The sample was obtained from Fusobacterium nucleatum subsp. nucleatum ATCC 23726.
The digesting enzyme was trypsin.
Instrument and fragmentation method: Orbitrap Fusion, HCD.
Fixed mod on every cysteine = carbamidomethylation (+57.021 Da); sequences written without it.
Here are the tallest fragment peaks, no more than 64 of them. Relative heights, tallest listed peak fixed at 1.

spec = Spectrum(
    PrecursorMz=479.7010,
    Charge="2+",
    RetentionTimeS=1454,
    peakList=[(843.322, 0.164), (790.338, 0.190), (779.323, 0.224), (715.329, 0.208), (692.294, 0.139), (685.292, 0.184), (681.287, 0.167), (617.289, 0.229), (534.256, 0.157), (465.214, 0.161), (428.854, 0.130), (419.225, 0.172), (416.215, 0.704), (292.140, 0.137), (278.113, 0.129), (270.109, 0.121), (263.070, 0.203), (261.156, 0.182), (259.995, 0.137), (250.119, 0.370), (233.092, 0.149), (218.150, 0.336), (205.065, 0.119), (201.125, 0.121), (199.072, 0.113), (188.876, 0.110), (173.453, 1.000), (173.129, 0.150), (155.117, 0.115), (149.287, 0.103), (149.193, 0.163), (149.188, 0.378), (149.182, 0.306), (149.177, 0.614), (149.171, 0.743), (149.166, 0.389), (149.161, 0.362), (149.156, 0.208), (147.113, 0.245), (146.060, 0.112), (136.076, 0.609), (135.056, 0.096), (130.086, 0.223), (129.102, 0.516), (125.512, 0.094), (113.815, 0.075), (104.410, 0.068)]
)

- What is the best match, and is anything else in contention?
  1. NYM[+15.9949]DTGNK | 99%

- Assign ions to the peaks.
  m/z 147.113: y1
m/z 261.156: y2
m/z 419.225: y4
m/z 534.256: y5
m/z 681.287: y6
m/z 278.113: b2
m/z 129.102: y1-18
m/z 130.086: y1-17
m/z 617.289: y6-64
m/z 250.119: a2
m/z 136.076: immonium Y

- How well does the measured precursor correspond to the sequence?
  The m/z calculates to 479.7004, so the error is +1.3 ppm.

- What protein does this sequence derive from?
  Aminotransferase (HMPREF0397_0747, D5RC12), residues 120 to 127.